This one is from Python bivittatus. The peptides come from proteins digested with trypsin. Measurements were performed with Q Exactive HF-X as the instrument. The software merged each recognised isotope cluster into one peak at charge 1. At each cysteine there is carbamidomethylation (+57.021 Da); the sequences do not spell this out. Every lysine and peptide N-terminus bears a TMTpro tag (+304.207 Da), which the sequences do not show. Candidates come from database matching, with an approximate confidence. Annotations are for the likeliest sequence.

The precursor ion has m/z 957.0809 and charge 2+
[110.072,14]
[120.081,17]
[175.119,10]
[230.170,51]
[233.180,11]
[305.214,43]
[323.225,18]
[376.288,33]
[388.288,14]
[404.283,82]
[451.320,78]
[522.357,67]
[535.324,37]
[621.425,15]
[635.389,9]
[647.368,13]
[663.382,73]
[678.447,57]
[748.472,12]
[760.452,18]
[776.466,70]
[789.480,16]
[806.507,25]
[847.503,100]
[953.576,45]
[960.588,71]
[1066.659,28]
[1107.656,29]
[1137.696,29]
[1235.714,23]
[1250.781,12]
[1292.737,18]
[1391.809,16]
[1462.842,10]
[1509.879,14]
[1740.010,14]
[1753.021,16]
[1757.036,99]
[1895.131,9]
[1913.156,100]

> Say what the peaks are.
mz,ion
451.32,y1+ +K
522.36,y2+ +A
621.43,y3+ +V
678.45,y4+ +G
806.51,y5+ +Q
953.58,y6+ +F
1066.66,y7+ +L
1137.70,y8+ +A
1250.78,y9+ +L
1509.88,y11+ +MQ
404.28,b1+ +V
535.32,b2+ +M
663.38,b3+ +Q
776.47,b4+ +L
847.50,b5+ +A
960.59,b6+ +L
1107.66,b7+ +F
1235.71,b8+ +Q
1292.74,b9+ +G
1391.81,b10+ +V
1462.84,b11+ +A
789.48,y5-NH3+
376.29,a1+
635.39,a3+
748.47,a4+
1913.16,prec+
120.08,imm(F)
305.21,whole tag

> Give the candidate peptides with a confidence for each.
VMQLALFQGVAK
Posterior probability: 99%

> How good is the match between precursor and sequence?
The calculated m/z equals 957.0805; accordingly, the error equals +0.4 ppm.